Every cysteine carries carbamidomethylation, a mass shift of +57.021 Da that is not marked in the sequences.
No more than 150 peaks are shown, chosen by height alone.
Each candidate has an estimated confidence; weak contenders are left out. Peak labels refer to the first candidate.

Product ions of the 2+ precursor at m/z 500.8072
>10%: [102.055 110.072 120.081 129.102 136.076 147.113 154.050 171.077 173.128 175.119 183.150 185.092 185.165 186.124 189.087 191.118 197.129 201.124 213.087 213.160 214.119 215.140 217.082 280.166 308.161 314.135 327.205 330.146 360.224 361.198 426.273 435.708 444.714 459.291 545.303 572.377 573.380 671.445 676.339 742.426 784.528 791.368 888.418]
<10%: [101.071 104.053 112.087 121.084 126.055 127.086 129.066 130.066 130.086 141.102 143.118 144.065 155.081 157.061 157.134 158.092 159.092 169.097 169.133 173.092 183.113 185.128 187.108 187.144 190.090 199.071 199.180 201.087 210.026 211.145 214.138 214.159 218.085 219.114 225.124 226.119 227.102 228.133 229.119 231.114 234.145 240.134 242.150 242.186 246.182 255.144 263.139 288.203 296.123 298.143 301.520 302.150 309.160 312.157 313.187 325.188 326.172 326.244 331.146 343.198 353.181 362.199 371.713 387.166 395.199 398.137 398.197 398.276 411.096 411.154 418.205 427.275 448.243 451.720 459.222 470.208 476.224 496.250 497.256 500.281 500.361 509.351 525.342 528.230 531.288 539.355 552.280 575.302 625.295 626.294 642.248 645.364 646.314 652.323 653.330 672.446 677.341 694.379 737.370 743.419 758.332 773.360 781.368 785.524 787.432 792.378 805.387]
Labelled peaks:
mz,ion
102.055,imm. E
129.102,y1-H2O
130.086,y1-NH3
147.113,y1
189.087,a2
190.090,a2 isotope
199.071,b2-H2O
217.082,b2
218.085,b2 isotope
246.182,y2
312.157,b3-H2O
313.187,int VNV
326.244,int LVL
327.205,int LVN
343.198,y3-NH3
360.224,y3
426.273,int VLVN
427.275,int VLVN isotope
459.291,y4
572.377,y5
573.380,y5 isotope
671.445,y6
672.446,y6 isotope
784.528,y7
Rank 1: SELVLVNVK
Assignment confidence: 99%
Calculated mass: 999.5964 Da; Error: +3.4 ppm; Matched intensity: 31%; Backbone bonds with an ion: 7 of 8; Measured neutral mass: 999.600 Da; Order not shown by the fragments: S1-E2

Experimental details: Sample: Dreissena rostriformis bugensis. Experimental condition: material: digestive gland. The digest was prepared with trypsin. The instrument in this experiment was Q Exactive HF-X.